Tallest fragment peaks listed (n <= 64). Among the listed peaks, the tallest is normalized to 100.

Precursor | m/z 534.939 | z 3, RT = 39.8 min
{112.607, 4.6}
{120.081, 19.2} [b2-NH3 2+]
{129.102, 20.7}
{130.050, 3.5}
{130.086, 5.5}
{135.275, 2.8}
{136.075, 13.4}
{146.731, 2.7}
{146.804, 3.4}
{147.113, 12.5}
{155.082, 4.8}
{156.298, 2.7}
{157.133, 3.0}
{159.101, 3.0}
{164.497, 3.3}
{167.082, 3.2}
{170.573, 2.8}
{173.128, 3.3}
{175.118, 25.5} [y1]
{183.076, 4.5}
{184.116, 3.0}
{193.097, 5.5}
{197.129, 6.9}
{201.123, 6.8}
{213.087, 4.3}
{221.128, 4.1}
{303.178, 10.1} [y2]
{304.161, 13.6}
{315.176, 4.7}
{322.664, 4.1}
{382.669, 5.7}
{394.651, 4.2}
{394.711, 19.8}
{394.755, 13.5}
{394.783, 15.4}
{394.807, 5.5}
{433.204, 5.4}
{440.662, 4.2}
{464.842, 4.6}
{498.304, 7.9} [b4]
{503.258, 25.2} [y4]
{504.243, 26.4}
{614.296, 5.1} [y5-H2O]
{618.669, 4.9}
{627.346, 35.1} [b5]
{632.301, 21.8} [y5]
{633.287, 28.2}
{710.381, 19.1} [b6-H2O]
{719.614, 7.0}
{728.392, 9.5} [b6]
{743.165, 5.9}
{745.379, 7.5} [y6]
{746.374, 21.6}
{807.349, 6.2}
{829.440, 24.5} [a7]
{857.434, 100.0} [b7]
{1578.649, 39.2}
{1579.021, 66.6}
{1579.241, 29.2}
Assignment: VRELETELEAEQR selected as M+1 55%; or VRELETELEAEQ(+0.98)R 35%
The extra dalton could be deamidation or an isotope peak.

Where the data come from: Species: Schistosoma mansoni. Experimental condition: material: esophageal fragment of adult worm; time: adult, 45 days after mouse infection. Protease used: trypsin. Note that the instrument was Q Exactive HF.